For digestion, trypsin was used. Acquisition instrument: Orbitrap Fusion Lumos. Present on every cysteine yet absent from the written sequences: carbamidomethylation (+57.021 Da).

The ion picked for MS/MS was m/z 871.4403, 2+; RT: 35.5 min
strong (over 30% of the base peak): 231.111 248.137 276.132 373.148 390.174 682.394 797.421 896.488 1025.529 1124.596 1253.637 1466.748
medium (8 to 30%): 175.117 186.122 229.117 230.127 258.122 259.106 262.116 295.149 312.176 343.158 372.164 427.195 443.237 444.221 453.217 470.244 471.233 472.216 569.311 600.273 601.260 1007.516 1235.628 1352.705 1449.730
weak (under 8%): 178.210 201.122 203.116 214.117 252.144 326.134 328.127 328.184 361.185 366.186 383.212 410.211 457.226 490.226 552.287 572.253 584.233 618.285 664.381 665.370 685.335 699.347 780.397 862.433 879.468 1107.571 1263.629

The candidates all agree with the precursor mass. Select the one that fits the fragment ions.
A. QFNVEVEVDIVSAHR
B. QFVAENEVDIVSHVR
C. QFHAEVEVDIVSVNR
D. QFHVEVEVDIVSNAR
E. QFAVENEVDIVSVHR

A fits best. b and y ions with a match: 16 for A, 3 for B, 3 for C, 3 for D and 4 for E.

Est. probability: 0.99
Interpreted peaks: 175.117: y1 | 312.176: y2 | 383.212: y3 | 470.244: y4 | 569.311: y5 | 682.394: y6 | 797.421: y7 | 896.488: y8 | 1025.529: y9 | 1124.596: y10 | 1253.637: y11 | 1352.705: y12 | 1466.748: y13 | 276.132: b2 | 390.174: b3 | 618.285: b5 | 295.149: y2-NH3 | 366.186: y3-NH3 | 453.217: y4-NH3 | 552.287: y5-NH3 | 664.381: y6-H2O | 665.370: y6-NH3 | 780.397: y7-NH3 | 879.468: y8-NH3 | 1007.516: y9-H2O | 1107.571: y10-NH3 | 1235.628: y11-H2O | 1449.730: y13-NH3 | 258.122: b2-H2O | 259.106: b2-NH3 | 372.164: b3-H2O | 373.148: b3-NH3 | 471.233: b4-H2O | 472.216: b4-NH3 | 600.273: b5-H2O | 601.260: b5-NH3 | 699.347: b6-H2O | 248.137: a2 | 862.433: precursor-H2O++ | 186.122: NV-CO internal | 201.122: VE-CO internal | 214.117: NV internal | 229.117: VE internal | 262.116: FN internal | 328.184: VEV internal | 343.158: NVE internal | 361.185: FNV internal | 457.226: VEVE internal | 490.226: FNVE internal